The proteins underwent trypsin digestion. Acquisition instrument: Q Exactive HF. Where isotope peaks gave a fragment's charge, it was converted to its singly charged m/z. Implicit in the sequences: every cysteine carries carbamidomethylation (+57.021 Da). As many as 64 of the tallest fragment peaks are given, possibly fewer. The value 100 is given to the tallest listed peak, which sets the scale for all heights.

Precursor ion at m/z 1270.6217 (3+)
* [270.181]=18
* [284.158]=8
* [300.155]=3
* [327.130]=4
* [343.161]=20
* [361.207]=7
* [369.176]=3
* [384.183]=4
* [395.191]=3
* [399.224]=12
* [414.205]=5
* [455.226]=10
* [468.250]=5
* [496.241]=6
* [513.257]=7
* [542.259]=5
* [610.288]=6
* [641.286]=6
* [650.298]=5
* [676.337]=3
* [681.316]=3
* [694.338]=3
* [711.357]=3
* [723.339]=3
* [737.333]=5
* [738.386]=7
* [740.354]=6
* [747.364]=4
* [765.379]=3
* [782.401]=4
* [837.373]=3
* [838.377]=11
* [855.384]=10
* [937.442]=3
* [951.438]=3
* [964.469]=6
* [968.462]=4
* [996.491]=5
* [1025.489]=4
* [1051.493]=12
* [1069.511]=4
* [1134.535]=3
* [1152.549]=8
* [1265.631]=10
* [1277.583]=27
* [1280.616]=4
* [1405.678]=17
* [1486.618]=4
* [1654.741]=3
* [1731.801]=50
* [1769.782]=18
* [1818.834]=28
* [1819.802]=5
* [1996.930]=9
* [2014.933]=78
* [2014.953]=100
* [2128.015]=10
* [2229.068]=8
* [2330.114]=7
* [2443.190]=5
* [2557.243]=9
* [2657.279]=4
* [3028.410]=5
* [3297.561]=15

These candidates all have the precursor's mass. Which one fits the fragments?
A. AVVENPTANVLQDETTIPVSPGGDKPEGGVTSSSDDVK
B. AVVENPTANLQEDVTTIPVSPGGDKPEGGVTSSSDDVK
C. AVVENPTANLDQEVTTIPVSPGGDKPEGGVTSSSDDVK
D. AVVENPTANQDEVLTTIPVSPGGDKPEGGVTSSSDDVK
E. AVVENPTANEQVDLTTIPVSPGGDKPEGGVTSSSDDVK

Choice E, AVVENPTANEQVDLTTIPVSPGGDKPEGGVTSSSDDVK. Matches among the b and y ions: 22 for A, 22 for B, 22 for C, 23 for D and 25 for E.

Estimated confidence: almost certain
Explained peaks:
361.207  y3
650.298  y6
737.333  y7
369.176  y7^2+
838.377  y8
937.442  y9
1051.493  y11
1277.583  y13
1405.678  y14
1731.801  y18
1818.834  y19
2014.953  y21
2128.015  y22
2229.068  y23
2330.114  y24
2443.190  y25
2657.279  y27
3028.410  y30
3297.561  y33
270.181  b3
399.224  b4
513.257  b5
711.357  b7
782.401  b8
1025.489  b10
1996.930  y21-18
496.241  b5-17
694.338  b7-17
765.379  b8-17
284.158  int(PVS)
327.130  int(PGGD)
343.161  int(VEN)
455.226  int(PGGDK)
641.286  int(PTANEQ)